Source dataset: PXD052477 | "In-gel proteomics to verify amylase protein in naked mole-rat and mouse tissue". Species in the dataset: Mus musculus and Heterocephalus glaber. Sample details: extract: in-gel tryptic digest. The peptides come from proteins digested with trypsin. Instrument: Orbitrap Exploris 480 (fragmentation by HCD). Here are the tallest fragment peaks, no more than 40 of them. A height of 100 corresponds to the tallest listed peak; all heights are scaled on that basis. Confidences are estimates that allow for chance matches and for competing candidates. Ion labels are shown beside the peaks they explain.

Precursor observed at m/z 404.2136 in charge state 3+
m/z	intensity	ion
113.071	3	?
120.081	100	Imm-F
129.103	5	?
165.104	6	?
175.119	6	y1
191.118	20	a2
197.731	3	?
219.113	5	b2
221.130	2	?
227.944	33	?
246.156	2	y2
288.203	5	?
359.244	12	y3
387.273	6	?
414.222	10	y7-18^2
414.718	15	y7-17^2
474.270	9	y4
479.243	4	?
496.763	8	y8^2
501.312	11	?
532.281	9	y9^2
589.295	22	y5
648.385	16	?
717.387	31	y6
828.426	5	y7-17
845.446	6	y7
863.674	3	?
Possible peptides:
- FAFQKN(deam)DLAR, probability 0.99
Elemental formula: C55H83N15O16 | Calculated mass: 1209.6142 Da | Bonds covered: 9 of 9